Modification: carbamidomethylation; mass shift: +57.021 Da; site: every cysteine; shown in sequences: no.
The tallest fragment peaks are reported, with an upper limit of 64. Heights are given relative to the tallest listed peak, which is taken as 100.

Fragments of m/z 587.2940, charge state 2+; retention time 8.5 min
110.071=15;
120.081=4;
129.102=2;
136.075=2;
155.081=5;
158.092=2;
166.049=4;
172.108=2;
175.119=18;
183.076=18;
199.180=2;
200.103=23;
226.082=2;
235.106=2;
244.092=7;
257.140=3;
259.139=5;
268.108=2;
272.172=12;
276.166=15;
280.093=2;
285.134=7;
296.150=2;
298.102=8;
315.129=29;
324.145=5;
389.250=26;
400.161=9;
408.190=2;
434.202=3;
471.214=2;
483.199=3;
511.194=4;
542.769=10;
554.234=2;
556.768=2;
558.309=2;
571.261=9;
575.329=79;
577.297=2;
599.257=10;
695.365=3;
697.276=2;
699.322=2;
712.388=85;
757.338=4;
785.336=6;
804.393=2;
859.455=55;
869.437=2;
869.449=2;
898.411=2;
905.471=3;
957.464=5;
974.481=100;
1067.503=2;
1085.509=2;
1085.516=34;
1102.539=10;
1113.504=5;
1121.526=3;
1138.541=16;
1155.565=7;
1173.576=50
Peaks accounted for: 175.119 y1 +R | 276.166 y2 +T | 389.250 y3 +L | 575.329 y4 +W | 712.388 y5 +H | 859.455 y6 +F | 974.481 y7 +D | 1102.539 y8 +Q | 200.103 b2 +AQ | 315.129 b3 +D | 599.257 b5 +FH | 785.336 b6 +W | 898.411 b7 +L | 158.092 y1-17 | 259.139 y2-17 | 695.365 y5-17 | 957.464 y7-17 | 1085.516 y8-17 | 542.769 y8-18^2+ | 183.076 b2-17 | 298.102 b3-17 | 172.108 a2 | 571.261 a5 | 757.338 a6 | 1173.576 prec | 244.092 int(QD) | 257.140 int(FH-28) | 285.134 int(FH) | 296.150 int(HW-28) | 324.145 int(HW) | 400.161 int(DFH) | 471.214 int(FHW) | 110.071 imm H | 120.081 imm F
Assignment: AQDFHWLTR 99%
Elemental formula: C54H76N16O14
Theoretical neutral mass: 1172.5727 Da
Precursor mass error: +0.6 ppm
Bond coverage: 8 of 8
Residues the ladder does not order: none

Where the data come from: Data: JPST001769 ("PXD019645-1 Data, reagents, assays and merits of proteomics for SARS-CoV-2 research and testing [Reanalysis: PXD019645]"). Peptides were generated by digestion with trypsin. MS/MS acquired on Orbitrap Fusion Lumos.